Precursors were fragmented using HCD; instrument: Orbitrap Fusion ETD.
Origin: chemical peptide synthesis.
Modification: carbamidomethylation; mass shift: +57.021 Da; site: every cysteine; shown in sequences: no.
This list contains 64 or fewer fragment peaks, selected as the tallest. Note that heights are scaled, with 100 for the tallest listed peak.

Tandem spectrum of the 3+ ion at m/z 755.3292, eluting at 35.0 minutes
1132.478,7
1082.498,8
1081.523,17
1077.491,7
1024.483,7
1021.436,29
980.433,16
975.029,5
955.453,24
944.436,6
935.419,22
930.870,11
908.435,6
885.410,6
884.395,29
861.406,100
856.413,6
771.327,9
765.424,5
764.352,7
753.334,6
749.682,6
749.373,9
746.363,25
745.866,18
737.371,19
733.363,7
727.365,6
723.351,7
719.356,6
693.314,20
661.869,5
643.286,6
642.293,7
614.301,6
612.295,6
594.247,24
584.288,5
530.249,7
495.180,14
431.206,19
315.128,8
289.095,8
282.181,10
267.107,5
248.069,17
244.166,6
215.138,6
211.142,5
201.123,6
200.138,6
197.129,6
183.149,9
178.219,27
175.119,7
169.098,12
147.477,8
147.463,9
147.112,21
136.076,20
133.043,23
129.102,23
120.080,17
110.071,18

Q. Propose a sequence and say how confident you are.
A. EHEFVELACQCPAVVCCR
Probability correct: 0.99

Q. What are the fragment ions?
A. y1 = 175.119, y3 = 495.180, y4 = 594.247, y5 = 693.314, y6 = 764.352, y7 = 861.406, y7++ = 431.206, y8 = 1021.436, b2 = 267.107, b5 = 642.293, b6 = 771.327, b8 = 955.453, b15++ = 885.410, y9-NH3 = 1132.478, a5 = 614.301, int PA = 169.098, int CQ = 289.095, imm H = 110.071, imm F = 120.080, imm C(cam) = 133.043

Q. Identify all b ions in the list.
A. b2, b5, b6, b8 and b15.

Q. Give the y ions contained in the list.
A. y1, y3, y4, y5, y6, y7 and y8.